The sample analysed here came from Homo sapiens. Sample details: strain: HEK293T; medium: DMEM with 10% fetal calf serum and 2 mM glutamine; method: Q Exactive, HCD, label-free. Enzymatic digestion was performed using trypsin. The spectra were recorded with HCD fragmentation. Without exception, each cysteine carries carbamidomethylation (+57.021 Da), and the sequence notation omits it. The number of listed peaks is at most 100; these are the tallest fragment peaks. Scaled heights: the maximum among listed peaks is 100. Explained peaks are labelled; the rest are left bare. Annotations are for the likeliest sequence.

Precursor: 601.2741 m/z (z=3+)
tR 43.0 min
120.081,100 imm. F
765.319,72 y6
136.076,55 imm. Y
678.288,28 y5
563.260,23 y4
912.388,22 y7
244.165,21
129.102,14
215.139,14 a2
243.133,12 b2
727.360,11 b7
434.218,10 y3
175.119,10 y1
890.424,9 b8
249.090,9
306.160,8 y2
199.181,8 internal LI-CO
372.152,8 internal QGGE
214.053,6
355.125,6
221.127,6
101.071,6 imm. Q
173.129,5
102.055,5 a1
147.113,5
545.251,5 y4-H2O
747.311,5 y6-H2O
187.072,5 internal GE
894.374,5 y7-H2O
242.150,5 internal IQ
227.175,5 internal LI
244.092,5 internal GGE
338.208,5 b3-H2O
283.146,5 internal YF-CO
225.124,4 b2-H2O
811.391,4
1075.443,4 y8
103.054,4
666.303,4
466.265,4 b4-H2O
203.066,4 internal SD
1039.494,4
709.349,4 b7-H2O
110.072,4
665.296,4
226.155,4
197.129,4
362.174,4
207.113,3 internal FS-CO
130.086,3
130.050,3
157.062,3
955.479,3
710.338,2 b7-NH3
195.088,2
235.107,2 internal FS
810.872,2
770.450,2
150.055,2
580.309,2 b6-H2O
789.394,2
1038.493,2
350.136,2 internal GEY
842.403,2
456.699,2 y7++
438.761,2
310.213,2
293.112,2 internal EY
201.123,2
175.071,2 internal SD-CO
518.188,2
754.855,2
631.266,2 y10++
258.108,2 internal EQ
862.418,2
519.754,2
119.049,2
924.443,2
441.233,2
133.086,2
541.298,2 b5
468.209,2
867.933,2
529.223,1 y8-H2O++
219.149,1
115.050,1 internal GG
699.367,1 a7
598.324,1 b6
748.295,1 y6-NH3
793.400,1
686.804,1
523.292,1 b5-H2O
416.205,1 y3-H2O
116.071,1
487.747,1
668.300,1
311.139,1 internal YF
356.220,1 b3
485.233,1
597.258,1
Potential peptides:
* ELIQGGEYFSDEQMR | firm, 99%
Modifications: none
Molecular formula: C77H116N20O28S
Monoisotopic mass: 1800.7989 Da
Share of listed intensity explained: 75%
Bonds covered: 12 of 14
Protein: Coiled-coil domain-containing protein 97 (CCDC97, Q96F63)
Protein's organism: Homo sapiens
Precursor neutral mass: 1800.800 Da
Order not shown by the fragments: E1-L2, Q4-G5